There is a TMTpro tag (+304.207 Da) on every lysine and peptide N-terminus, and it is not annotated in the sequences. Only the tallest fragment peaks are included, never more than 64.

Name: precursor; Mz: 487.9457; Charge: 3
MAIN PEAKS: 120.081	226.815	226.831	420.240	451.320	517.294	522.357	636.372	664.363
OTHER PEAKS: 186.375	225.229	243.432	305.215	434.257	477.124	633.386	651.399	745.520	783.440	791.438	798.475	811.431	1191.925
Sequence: DPFFEAK
Posterior probability: 0.99
Could also be: n/a
PTMs: only the fixed ones; Molecular formula: C57[13C]14H106N10[15N]4O18; Calculated monoisotopic mass: 1460.8161 Da; Mass error: -0.5 ppm; Share of listed intensity explained: 72%; Cleavages seen: 6 of 6; Observed mass: 1460.815 Da; Order not shown by the fragments: none
Peaks accounted for: y1 at 451.320, y2 at 522.357, y3 at 651.399, y4 at 798.475, b1 at 420.240, b2 at 517.294, b3 at 664.363, b4 at 811.431, y3-H2O at 633.386, a3 at 636.372, a4 at 783.440, F immonium at 120.081, cleaved tag at 305.215

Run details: Cleaved with trypsin. MS instrument: Orbitrap Fusion Lumos.